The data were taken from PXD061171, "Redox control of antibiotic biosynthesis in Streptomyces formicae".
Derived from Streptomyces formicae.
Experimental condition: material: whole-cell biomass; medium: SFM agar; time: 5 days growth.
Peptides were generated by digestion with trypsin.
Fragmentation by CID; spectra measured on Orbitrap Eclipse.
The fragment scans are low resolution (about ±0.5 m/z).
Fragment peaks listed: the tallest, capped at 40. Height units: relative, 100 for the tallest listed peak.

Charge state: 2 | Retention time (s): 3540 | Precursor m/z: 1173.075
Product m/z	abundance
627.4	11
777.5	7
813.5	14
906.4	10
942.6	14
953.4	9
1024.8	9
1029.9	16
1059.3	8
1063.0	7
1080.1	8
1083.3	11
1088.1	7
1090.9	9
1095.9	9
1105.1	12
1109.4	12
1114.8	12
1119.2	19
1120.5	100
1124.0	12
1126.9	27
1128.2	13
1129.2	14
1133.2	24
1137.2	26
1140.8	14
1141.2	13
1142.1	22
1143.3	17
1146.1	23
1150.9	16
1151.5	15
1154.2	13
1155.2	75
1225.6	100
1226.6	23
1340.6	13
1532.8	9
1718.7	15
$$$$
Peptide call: [TMTpro]-LETEEVDGPEEGEPVGQAR
Reliability: 0.90
Mods: a TMTpro tag on the N-terminus
Chemical formula: C92[13C]7H158N24[15N]2O39
Share of listed intensity explained: 42%
Backbone bonds with an ion: 7 of 18
Protein match: ABC transporter ATP-binding protein (KY5_7815, A0A291QMY8)
Stretches of unproven order: L1-E4, G8-E10, G12-E13, P14-R19
Peak labels: [(627.4, "y6"), (777.5, "b4"), (813.5, "y8"), (906.4, "b5"), (942.6, "y9"), (1120.5, "b7"), (1151.5, "y11-NH3"), (1225.6, "y12"), (1226.6, "y12 M+1"), (1340.6, "y13"), (1532.8, "b11"), (1718.7, "b13")]